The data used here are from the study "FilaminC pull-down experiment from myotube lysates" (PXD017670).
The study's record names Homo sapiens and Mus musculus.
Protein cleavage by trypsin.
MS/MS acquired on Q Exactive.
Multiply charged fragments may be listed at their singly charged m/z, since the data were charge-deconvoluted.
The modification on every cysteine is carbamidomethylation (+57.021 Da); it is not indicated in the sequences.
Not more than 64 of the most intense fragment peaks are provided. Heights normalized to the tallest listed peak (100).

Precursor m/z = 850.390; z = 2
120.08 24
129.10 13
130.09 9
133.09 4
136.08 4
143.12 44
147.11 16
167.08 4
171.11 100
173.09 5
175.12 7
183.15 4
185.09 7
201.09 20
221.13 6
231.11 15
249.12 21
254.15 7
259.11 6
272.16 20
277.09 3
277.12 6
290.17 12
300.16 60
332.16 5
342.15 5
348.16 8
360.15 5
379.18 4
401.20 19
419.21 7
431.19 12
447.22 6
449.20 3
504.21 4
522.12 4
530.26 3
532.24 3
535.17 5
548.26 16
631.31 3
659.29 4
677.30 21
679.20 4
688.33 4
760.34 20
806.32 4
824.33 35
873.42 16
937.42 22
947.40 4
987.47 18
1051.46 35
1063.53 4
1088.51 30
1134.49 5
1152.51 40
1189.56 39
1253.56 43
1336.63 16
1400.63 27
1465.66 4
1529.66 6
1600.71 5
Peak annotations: imm(F) 120.08 | y1-H2O 129.10 | y1-NH3 130.09 | a2 143.12 | y1 147.11 | b2 171.11 | int. AE-CO 173.09 | int. AE 201.09 | int. FT-CO 221.13 | int. FT-H2O 231.11 | int. FT 249.12 | int. EF-H2O 259.11 | a3 272.16 | int. M(ox)E 277.09 | int. EF 277.12 | y2 290.17 | b3 300.16 | int. AEF 348.16 | y3-H2O 401.20 | y3 419.21 | b4 447.22 | int. AEFT 449.20 | int. NLM(ox)E 504.21 | b5-H2O 530.26 | int. M(ox)EEE 535.17 | y4 548.26 | b6-H2O 631.31 | y5-H2O 659.29 | y5 677.30 | y6-CH4SO 760.34 | y6-H2O 806.32 | y6 824.33 | y7-CH4SO 873.42 | y7 937.42 | y8-CH4SO 987.47 | y8 1051.46 | y9-CH4SO 1088.51 | b10 1152.51 | y10-CH4SO 1189.56 | y10 1253.56 | y11-CH4SO 1336.63 | y11 1400.63 | y12-CH4SO 1465.66 | y12 1529.66 | y13 1600.71
Top candidate: VAEFTTNLM(ox)EEEE(me)K, probability 90%
PTMs: oxidation on M9 and methylation on E13
Molecular formula: C72H114N16O29S
Calculated monoisotopic mass: 1698.7658 Da
Taxon: Mus musculus
Neutral mass: 1698.765 Da